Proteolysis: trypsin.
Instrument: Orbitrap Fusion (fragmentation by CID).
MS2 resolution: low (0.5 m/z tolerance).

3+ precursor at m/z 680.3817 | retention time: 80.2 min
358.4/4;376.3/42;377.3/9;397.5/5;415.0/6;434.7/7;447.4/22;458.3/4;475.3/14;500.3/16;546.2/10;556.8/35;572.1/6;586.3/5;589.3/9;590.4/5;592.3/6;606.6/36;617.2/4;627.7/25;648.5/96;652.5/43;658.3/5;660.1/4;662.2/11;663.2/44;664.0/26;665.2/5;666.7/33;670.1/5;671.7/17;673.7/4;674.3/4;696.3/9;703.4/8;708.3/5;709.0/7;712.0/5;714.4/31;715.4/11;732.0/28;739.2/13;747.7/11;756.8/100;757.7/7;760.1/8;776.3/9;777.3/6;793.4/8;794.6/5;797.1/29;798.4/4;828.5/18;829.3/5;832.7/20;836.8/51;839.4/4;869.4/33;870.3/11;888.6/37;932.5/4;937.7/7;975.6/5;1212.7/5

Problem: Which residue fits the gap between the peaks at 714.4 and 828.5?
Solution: Taking the difference yields 114.1, in agreement with asparagine (N), residue mass 114.0.

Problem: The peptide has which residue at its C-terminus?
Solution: That is lysine (K).

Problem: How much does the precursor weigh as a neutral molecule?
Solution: Taking the proton mass 1.00728 off the m/z and then multiplying by 3 gives 2038.123 Da.

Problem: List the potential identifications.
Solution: (+229.16)-HC(+57.02)QAAAMLVNPAVAK(+229.16)
Estimated confidence: confident, 99%
Other contenders: none

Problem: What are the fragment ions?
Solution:
376.3: y1
447.4: y2
546.2: y3
617.2: y4
714.4: y5
828.5: y6
586.3: y9^2+
756.8: y13^2+
836.8: y14^2+
434.7: b6^2+
500.3: b7^2+
556.8: b8^2+
606.6: b9^2+
663.2: b10^2+
712.0: b11^2+
747.7: b12^2+
797.1: b13^2+
832.7: b14^2+
696.3: y5-18
708.3: b4-18
377.3: y1 isotope
715.4: y5 isotope
829.3: y6 isotope

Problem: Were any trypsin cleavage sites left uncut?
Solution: No.